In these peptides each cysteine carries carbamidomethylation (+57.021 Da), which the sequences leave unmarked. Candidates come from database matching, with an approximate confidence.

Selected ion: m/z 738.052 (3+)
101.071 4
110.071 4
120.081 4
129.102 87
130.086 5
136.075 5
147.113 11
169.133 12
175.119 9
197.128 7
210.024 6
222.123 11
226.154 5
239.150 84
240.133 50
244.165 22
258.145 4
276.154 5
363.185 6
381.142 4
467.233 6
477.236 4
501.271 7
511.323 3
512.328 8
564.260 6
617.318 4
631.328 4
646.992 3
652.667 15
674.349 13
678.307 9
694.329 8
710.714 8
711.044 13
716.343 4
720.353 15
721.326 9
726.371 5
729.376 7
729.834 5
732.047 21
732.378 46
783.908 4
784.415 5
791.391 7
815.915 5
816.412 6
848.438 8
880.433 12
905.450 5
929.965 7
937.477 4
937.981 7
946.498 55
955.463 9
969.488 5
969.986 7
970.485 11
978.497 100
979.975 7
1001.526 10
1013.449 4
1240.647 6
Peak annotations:
ion	m/z
y1	147.113
y2	276.154
y3	363.185
y4	477.236
y5	564.260
y6	678.307
y7	791.391
y9	1001.526
y9 2+	501.271
y12	1240.647
y15 2+	815.915
y16 2+	880.433
y17 2+	929.965
y18 2+	978.497
y18 3+	652.667
y1-H2O	129.102
y1-NH3	130.086
y2-H2O	258.145
y16-CH4SO 2+	848.438
y18-CH4SO 2+	946.498
y18-H2O 2+	969.488
y18-NH3 2+	969.986
b2-H2O	239.150
b2-NH3	240.133
b2-H2O 2+	120.081
b8-NH3	955.463
a1	101.071
parent-H2O 3+	732.047
parent-NH3 3+	732.378
internal PV-CO	169.133
internal PV	197.128
internal KP	226.154
internal PVEM(+15.99)SR	716.343
y15 2+ isotope	816.412
y18-NH3 2+ isotope	970.485
Leading candidate: QKPVEM(+15.99)SRPAAPLLNSNSEK 0.99
Mods: oxidation on M6
Molecular formula: C93H158N28O32S
Intensity explained: 76%
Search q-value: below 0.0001
Protein: Platelet endothelial cell adhesion molecule (Pecam1, Q08481)
Taxon: Mus musculus

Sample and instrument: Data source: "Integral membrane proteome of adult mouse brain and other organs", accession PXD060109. The sample material stems from Mus musculus. Conditions of this sample: genotype: wild type; material: lung; extract: integral membrane fraction (carbonate-extracted); time: adult. Digested with trypsin.